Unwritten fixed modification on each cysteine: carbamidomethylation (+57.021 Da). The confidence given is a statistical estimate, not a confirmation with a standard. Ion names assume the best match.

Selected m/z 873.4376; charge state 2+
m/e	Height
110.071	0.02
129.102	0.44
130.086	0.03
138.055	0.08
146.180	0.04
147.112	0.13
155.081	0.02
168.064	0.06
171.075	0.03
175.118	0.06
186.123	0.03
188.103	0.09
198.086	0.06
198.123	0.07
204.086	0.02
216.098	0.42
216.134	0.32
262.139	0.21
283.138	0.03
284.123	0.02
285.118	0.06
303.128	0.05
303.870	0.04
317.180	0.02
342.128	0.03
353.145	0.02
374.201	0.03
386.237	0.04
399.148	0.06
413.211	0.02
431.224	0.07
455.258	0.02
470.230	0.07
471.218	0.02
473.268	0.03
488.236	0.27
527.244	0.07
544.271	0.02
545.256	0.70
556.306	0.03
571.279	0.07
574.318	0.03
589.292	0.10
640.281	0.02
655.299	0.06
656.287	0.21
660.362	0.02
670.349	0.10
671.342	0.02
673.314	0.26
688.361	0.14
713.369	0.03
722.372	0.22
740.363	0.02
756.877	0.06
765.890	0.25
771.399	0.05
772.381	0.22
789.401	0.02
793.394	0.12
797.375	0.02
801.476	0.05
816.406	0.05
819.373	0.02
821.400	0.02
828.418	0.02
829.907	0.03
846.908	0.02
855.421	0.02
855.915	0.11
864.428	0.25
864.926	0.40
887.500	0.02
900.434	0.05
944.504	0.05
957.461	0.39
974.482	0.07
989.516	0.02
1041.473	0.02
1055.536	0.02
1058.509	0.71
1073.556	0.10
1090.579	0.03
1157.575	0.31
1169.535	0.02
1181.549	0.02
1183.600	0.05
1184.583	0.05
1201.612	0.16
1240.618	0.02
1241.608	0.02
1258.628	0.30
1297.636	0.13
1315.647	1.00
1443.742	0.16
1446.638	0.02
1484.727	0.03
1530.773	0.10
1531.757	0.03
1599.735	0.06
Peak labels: y1 147.11, y2 262.14, y4 488.24, y5 545.26, y6 673.31, y7 772.38, y8 900.43, y9 957.46, y10 1058.51, y11 1157.58, y13 1315.65, y14 1443.74, y14(2+) 722.37, y15 1530.77, y15(2+) 765.89, y16(2+) 816.41, b2 216.10, b3 303.13, b4 431.22, b6 589.29, b7 688.36, b8 789.40, b10 974.48, b11 1073.56, b12 1201.61, b13 1258.63, b15 1484.73, y1-H2O 129.10, y1-NH3 130.09, y5-H2O 527.24, y6-H2O 655.30, y6-NH3 656.29, y10-NH3 1041.47, y13-H2O 1297.64, y14-H2O(2+) 713.37, y15-H2O(2+) 756.88, b2-H2O 198.09, b3-H2O 285.12, b4-H2O 413.21, b5-H2O 470.23, b5-NH3 471.22, b6-H2O 571.28, b7-H2O 670.35, b8-H2O 771.40, b9-H2O 828.42, b11-H2O 1055.54, b12-H2O 1183.60, b12-NH3 1184.58, b13-H2O 1240.62, b13-NH3 1241.61, a2 188.10, a7 660.36, precursor-H2O(2+) 864.43, precursor-NH3(2+) 864.93, int. GP 155.08, int. KG 186.12, int. SK-H2O 198.12, int. SK 216.13, int. QGP 283.14, int. GPE 284.12, int. TSK 317.18, int. PED 342.13, int. TSKG 374.20, int. KGTV 386.24, int. GPED 399.15
Top candidate: NTSKGTVTGQVQGPEDK
Match probability: 99%
Lower-ranked matches: none close
Mods: none; Molecular formula: C71H120N22O29; Precursor mass error: +0.9 ppm; Explained intensity: 89%; Bond coverage: 14 of 16; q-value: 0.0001; Protein's organism: Homo sapiens

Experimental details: Sample species: Homo sapiens. Sample details: material: right atrium biopsy; clinical group: mitral valve regurgitation; fraction: 10. Cleavage enzyme: trypsin. Run on Q Exactive, fragmented with HCD.